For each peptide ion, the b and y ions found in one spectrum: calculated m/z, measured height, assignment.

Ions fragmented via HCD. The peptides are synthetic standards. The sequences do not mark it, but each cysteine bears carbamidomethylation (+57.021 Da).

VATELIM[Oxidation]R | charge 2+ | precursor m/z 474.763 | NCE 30
171.113 709 b2
175.119 150 y1
272.160 100 b3
274.665 30 y4++
322.154 170 y2
389.710 100 y6++
401.203 20 b4
435.238 460 y3
548.323 849 y4
677.365 440 y5
778.413 999 y6
849.450 430 y7

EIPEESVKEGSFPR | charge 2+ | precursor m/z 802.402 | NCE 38
175.119 270 y1
272.172 250 y2
563.294 659 y5
568.291 180 y10++
632.812 190 y11++
681.338 929 y12++
692.336 480 y6
820.431 999 y7
919.500 330 y8
1006.532 719 y9
1135.574 470 y10
1264.617 360 y11
1361.670 719 y12
1429.685 80 b13

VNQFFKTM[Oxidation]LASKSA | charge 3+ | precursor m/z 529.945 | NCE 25
177.087 60 y2
214.119 430 b2
305.182 40 y3
342.177 200 b3
362.189 20 y7++
392.214 120 y4
412.713 50 y8++
463.251 160 y5
476.760 240 y9++
550.294 739 y10++
576.335 110 y6
623.829 999 y11++
636.314 20 b5
687.858 759 y12++
723.371 40 y7
744.879 410 y13++
824.418 50 y8